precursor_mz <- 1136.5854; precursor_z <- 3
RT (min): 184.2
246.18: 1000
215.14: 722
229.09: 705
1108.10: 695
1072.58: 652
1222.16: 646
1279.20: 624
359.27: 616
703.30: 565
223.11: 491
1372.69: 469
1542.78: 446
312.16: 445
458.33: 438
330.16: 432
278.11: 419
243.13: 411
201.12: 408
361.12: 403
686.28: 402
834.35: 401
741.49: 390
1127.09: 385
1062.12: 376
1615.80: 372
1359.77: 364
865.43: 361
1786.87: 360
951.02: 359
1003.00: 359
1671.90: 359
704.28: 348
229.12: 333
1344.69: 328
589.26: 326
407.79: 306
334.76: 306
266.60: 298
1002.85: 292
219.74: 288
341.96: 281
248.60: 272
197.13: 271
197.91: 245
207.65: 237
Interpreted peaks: {"246.18": "y(2)+", "215.14": "a(2)+", "229.09": "internal NN", "1108.10": "y(21)++", "1072.58": "y(20)++", "1222.16": "y(23)++", "359.27": "y(3)+", "703.30": "b(6)-H2O+", "312.16": "b(3)-H2O+", "458.33": "y(4)+", "330.16": "b(3)+", "278.11": "internal YN", "243.13": "b(2)+", "201.12": "internal LS", "834.35": "b(7)-H2O+", "741.49": "y(7)+", "1359.77": "y(12)+", "951.02": "y(17)++", "704.28": "b(6)-NH3+", "229.12": "internal LD", "589.26": "b(5)-H2O+"}
ID: ELSYNNMLDIAAATGIIEEFRGEEPSVVIVK, high, 90%
Chemical formula: C151H243N37O50S; Calculated mass: 3406.7330 Da; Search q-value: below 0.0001; Source protein: Bifunctional purine biosynthesis protein PurH (purH, Q8KFK6); Measured neutral mass: 3406.734 Da; Order taken from the database: E1-L2, Y4-L8, D9-I10, A12-T14, G15-E19, F20-E24, P25-V27, V30-K31

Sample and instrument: Sample source (organism): Chlorobaculum tepidum TLS. Sample details: material: whole cell lysate; time: 40 hours post incubation. Proteolysis was carried out with trypsin. Dissociation method: HCD.